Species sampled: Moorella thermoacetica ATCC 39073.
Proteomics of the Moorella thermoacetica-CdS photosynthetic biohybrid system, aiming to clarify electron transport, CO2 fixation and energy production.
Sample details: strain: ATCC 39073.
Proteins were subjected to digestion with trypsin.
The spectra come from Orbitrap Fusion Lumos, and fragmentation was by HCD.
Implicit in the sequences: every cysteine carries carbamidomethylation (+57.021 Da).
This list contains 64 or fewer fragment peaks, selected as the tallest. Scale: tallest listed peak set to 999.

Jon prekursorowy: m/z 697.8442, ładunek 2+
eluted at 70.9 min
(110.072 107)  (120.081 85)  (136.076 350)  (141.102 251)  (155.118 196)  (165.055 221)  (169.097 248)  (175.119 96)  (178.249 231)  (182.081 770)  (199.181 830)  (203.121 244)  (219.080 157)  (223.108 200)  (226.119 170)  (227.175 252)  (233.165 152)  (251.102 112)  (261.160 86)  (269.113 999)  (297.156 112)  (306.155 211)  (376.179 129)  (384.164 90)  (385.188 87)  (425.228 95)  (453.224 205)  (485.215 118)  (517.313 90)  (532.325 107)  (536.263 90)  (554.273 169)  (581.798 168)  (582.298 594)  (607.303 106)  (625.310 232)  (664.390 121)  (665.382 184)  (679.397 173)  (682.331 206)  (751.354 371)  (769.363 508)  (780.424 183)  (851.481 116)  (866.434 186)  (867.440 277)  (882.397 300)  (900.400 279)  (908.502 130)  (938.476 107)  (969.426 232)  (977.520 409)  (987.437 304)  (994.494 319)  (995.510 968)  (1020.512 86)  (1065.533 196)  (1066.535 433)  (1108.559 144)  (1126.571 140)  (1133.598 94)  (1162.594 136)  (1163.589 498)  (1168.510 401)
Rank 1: LLPAHFTAGSMSY (confidence 0.99)
Molecular formula: C64H95N15O18S
Monoisotopic mass: 1393.6700 Da
Mass error: +2.7 ppm
Explained intensity: 38%
Cleavages seen: 7 of 12
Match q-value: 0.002
From protein: Putative K(+)-stimulated pyrophosphate-energized sodium pump 1 (hppA1, Q2RIS7)
Residues: 305-317
Organism: Moorella thermoacetica
Observed mass: 1393.674 Da
Termini: one end was not made by the enzyme
Labelled peaks: 110.072 [immonium H]; 120.081 [immonium F]; 136.076 [immonium Y]; 182.081 [y(1)]; 199.181 [a(2)]; 227.175 [b(2)]; 251.102 [y(2)-H2O]; 269.113 [y(2)]; 306.155 [int(PAH)]; 453.224 [int(PAHF)]; 532.325 [b(5)]; 554.273 [int(PAHFT)]; 607.303 [b(12)(2+)]; 625.310 [int(PAHFTA)]; 679.397 [b(6)]; 851.481 [b(8)]; 908.502 [b(9)]; 977.520 [b(10)-H2O]; 1108.559 [b(11)-H2O]; 1126.571 [b(11)]; 1168.510 [y(11)]